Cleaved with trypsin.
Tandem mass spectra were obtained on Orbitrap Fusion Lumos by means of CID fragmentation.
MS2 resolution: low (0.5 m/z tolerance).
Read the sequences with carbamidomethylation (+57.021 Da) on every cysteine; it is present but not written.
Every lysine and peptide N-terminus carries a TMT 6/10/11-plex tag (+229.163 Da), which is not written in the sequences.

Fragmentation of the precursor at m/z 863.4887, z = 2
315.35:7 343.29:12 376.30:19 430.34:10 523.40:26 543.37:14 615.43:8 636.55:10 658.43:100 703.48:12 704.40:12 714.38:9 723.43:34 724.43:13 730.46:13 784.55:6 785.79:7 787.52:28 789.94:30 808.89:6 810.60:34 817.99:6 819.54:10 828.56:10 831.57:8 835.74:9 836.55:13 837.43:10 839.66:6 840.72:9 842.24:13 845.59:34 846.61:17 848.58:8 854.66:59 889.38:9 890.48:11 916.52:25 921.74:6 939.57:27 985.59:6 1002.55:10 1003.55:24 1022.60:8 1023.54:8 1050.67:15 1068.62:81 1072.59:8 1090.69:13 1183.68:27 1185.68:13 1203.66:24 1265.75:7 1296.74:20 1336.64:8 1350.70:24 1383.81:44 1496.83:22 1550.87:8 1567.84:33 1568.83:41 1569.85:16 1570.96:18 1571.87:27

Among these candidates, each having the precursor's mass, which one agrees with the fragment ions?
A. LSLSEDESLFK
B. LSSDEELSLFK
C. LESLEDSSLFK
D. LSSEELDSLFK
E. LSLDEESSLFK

E, that is, LSLDEESSLFK. Ion matches (b and y): 14 for A, 14 for B, 12 for C, 12 for D and 20 for E.

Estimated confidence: secure
Explained peaks: 315.35: a1, 343.29: b1, 376.30: y1, 430.34: b2, 523.40: y2, 543.37: b3, 636.55: y3, 658.43: b4, 723.43: y4, 724.43: y4 M+1, 787.52: b5, 810.60: y5, 854.66: parent-18(2+), 916.52: b6, 921.74: y6-18, 939.57: y6, 985.59: b7-18, 1003.55: b7, 1050.67: y7-18, 1068.62: y7, 1072.59: b8-18, 1090.69: b8, 1183.68: y8, 1185.68: b9-18, 1203.66: b9, 1296.74: y9, 1350.70: b10, 1383.81: y10